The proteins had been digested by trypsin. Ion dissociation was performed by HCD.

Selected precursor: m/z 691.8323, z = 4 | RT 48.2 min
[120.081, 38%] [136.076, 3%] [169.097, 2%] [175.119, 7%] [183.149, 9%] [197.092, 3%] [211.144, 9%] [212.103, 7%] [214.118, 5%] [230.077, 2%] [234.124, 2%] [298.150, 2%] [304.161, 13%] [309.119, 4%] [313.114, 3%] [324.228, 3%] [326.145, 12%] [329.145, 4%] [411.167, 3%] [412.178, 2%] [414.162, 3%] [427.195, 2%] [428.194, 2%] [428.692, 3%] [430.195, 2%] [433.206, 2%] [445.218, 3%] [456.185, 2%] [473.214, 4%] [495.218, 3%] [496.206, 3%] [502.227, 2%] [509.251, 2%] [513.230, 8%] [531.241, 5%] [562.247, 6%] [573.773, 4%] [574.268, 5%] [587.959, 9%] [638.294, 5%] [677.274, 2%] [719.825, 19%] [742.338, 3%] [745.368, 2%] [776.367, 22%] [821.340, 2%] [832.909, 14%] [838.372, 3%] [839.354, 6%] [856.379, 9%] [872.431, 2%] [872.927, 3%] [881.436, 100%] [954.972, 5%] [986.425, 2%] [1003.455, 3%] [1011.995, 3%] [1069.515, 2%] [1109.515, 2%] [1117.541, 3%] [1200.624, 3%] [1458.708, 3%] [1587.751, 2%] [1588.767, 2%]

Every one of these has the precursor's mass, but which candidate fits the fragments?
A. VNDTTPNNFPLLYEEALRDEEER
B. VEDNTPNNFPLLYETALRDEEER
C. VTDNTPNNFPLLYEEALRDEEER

It's A: VNDTTPNNFPLLYEEALRDEEER. Match counts for b and y ions: 24 for A, 6 for B and 22 for C.

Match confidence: very strong
Marked peaks: 881.44: y14²⁺; 120.08: immonium F; 776.37: y12²⁺; 719.83: y11²⁺; 832.91: y13²⁺; 304.16: y2; 326.15: internal PNN; 183.15: internal PL-CO; 211.14: internal PL; 587.96: y14³⁺; 856.38: b8; 513.23: b5-H2O; 175.12: y1; 212.10: internal PN; 562.25: y4; 839.35: b8-NH3; 638.29: y10²⁺; 214.12: b2; 954.97: y15²⁺; 531.24: b5; 573.77: y9²⁺; 473.21: internal PNNF; 329.15: b3; 872.93: y14-NH3²⁺; 742.34: b7; 324.23: internal PLL; 1012.00: y16²⁺; 136.08: immonium Y; 838.37: b8-H2O; 197.09: b2-NH3; 1003.46: b9; 1117.54: y18²⁺; 509.25: y8²⁺; 433.21: y3; 230.08: internal ND; 430.20: b4; 745.37: y18³⁺; 677.27: y5; 986.43: b9-NH3; 412.18: b4-H2O; 427.20: internal TPNN; 872.43: y14-H2O²⁺